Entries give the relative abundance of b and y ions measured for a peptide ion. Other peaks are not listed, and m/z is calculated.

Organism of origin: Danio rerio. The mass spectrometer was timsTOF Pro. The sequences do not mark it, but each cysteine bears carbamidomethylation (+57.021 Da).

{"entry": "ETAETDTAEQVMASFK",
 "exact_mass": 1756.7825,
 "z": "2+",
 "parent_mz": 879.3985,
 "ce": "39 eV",
 "mz": [294.181, 302.135, 381.213, 431.177, 452.250, 532.225, 583.291, 647.252, 682.359, 748.300, 810.418, 819.337, 939.460, 1010.498, 1076.438, 1111.545, 1175.506, 1226.572, 1327.620, 1456.662, 1464.616],
 "rel_int": [62, 83, 57, 94, 100, 57, 97, 36, 94, 52, 44, 44, 95, 67, 33, 30, 16, 14, 35, 57, 16],
 "ion": ["y2", "b3", "y3", "b4", "y4", "b5", "y5", "b6", "y6", "b7", "y7", "b8", "y8", "y9", "b10", "y10", "b11", "y11", "y12", "y13", "b14"]}

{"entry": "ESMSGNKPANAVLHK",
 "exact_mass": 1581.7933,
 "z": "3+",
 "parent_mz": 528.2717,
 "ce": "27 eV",
 "mz": [217.082, 284.172, 341.206, 348.122, 376.724, 397.256, 425.251, 489.298, 496.324, 546.320, 567.361, 574.830, 618.346, 681.404, 683.867, 727.383, 752.441, 849.494, 977.589],
 "rel_int": [13, 32, 15, 22, 25, 24, 27, 16, 13, 11, 14, 20, 100, 18, 50, 18, 8, 53, 4],
 "ion": ["b2", "y2", "y6++", "b3", "y7++", "y3", "y8++", "y9++", "y4", "y10++", "y5", "y11++", "y12++", "y6", "y13++", "y14++", "y7", "y8", "y9"]}

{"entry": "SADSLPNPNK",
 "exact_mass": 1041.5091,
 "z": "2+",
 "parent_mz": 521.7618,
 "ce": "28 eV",
 "mz": [261.156, 358.208, 472.251, 569.304, 682.388, 769.420, 884.447, 896.411],
 "rel_int": [53, 43, 44, 100, 41, 51, 21, 27],
 "ion": ["y2", "y3", "y4", "y5", "y6", "y7", "y8", "b9"]}

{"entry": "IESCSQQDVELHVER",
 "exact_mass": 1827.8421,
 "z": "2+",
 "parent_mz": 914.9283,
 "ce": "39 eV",
 "mz": [243.134, 304.162, 330.166, 403.230, 540.289, 577.229, 653.373, 705.287, 782.416, 833.346, 881.484, 996.511, 1124.569, 1252.628, 1654.738],
 "rel_int": [93, 84, 27, 77, 68, 25, 50, 61, 20, 50, 20, 20, 55, 100, 66],
 "ion": ["b2", "y2", "b3", "y3", "y4", "b5", "y5", "b6", "y6", "b7", "y7", "y8", "y9", "y10", "b14"]}

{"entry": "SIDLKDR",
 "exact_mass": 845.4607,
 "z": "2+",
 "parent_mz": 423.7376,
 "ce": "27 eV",
 "mz": [201.123, 290.146, 316.150, 418.241, 429.234, 531.325, 646.352, 672.356, 759.436],
 "rel_int": [12, 23, 50, 100, 9, 97, 6, 7, 15],
 "ion": ["b2", "y2", "b3", "y3", "b4", "y4", "y5", "b6", "y6"]}